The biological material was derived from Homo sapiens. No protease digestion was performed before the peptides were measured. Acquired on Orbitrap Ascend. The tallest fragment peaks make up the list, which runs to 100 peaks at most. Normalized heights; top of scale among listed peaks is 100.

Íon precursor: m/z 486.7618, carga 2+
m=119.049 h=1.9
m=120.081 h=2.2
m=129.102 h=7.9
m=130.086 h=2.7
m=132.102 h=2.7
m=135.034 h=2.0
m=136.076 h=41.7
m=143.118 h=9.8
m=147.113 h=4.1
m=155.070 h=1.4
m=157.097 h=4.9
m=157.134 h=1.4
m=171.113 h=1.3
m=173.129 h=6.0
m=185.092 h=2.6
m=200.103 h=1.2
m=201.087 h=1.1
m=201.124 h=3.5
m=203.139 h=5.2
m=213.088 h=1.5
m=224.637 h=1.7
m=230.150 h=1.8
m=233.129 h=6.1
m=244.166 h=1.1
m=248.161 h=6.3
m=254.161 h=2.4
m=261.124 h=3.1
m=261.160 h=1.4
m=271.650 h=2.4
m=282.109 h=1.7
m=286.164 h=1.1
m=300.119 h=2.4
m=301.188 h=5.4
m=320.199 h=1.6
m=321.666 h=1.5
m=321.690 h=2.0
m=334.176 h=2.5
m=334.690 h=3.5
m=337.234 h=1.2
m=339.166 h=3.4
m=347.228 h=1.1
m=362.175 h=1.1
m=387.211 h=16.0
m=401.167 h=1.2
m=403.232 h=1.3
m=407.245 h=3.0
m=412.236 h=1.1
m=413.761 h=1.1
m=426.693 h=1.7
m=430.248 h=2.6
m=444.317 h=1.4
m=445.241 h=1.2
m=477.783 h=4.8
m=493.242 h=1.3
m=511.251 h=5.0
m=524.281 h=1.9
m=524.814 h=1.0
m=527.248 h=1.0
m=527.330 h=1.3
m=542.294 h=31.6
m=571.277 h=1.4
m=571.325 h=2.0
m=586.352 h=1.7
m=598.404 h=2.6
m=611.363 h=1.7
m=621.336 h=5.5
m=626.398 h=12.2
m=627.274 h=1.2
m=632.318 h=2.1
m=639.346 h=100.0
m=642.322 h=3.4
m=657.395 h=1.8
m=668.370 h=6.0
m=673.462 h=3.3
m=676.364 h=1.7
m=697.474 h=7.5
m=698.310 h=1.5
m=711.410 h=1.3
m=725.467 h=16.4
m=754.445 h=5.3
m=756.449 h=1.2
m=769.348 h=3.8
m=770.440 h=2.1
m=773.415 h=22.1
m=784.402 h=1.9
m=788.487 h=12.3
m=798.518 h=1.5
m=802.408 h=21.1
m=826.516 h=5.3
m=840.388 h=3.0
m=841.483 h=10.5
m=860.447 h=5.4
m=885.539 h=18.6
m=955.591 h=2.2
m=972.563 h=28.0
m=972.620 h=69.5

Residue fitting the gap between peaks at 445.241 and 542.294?
It works out to 97.053, which fits proline (P) (residue mass 97.053).

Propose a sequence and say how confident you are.
GIYPPGSPGK (confident)

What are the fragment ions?
129.102: y_1-H2O; 130.086: y_1-NH3; 136.076: imm. Y; 143.118: a_2; 147.113: y_1; 171.113: b_2; 271.650: y_6++; 301.188: y_3; 334.176: b_3; 339.166: internal PPGS; 445.241: y_5; 493.242: internal PPGSPG; 524.281: y_6-H2O; 542.294: y_6; 621.336: y_7-H2O; 639.346: y_7; 784.402: y_8-H2O; 802.408: y_8
Probable second peptide in the scan: SPDTKKIAL (2+), giving 132.102: y_1; 185.092: b_2; 203.139: y_2; 300.119: b_3; 401.167: b_4; 444.317: y_4; 673.462: y_6; 770.440: b_7; 788.487: y_7; 841.483: b_8; 885.539: y_8